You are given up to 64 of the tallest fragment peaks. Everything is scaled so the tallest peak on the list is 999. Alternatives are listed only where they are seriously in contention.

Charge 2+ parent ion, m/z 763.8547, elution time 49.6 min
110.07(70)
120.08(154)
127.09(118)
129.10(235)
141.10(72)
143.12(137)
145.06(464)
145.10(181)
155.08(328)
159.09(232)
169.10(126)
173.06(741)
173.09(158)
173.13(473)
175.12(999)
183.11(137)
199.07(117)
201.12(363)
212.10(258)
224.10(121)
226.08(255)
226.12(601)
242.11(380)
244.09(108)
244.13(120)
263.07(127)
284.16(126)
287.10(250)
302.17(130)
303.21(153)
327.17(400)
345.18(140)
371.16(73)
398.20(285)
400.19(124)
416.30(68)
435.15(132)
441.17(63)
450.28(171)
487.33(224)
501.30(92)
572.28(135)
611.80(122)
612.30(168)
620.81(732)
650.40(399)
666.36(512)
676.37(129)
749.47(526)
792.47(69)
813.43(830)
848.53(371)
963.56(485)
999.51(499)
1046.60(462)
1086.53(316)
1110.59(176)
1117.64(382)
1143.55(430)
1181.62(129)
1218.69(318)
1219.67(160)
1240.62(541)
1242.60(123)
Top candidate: (carb)-ENPGSWFSEFKR, probability 99%
Error: -0.1 ppm | Explained intensity: 50% | Protein: Collagen alpha-1(V) chain (COL5A1, P20908) | Position in protein: 1698-1709 | Organism: Homo sapiens | Order not shown by the fragments: S8-E9
Labelled peaks:
120.08	imm. F
127.09	int PG-CO
145.06	a1
155.08	int PG
159.09	imm. W
173.06	b1
175.12	y1
212.10	int NP
224.10	int PGS-H2O
242.11	int PGS
287.10	b2
303.21	y2
441.17	b4
450.28	y3
572.28	y9 2+
611.80	y10-H2O 2+
612.30	y10-NH3 2+
620.81	y10 2+
666.36	y5
813.43	y6
999.51	y7
1086.53	y8
1143.55	y9
1240.62	y10

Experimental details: The material is from Homo sapiens. Recorded for this sample: material: lung tissue; clinical group: lung squamous cell carcinoma tumor; method: label-free LC-MS/MS, Q Exactive, basic reversed-phase fractionation; fraction: bRPLC fraction 12. The protease here was trypsin. The peptide ions were fragmented by HCD.